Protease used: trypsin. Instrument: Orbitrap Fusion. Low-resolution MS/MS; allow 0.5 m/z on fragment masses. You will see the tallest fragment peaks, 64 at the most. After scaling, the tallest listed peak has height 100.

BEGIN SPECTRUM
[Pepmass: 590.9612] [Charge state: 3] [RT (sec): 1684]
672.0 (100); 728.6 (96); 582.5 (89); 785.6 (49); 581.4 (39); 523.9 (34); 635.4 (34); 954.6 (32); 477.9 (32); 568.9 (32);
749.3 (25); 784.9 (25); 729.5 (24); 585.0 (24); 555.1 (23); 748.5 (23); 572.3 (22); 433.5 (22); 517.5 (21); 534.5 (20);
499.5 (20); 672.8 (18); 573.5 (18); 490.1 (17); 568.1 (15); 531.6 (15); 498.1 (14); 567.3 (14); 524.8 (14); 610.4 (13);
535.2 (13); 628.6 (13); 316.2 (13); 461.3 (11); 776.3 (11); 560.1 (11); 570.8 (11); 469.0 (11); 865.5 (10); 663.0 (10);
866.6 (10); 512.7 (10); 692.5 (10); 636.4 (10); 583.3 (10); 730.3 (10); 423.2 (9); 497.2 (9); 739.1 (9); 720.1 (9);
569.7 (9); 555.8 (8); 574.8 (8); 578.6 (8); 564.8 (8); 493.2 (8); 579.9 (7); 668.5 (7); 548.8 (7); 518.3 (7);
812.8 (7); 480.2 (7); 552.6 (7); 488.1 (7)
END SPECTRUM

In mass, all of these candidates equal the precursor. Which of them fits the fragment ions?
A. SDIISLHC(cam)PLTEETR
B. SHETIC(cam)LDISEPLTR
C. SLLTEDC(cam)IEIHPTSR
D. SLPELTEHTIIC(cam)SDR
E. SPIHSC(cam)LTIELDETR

A, that is, SDIISLHC(cam)PLTEETR. Matched b and y fragment ions: 11 for A, 5 for B, 2 for C, 2 for D and 3 for E.

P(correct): 0.99
Annotated peaks:
ion	m/z
y11++	672.0
y12++	728.6
y13+++	523.9
y5	635.4
b10++	568.9
y6 or b13++	748.5
y4	534.5
y10++	628.6
b3	316.2
b9++	512.7
y5 iso1	636.4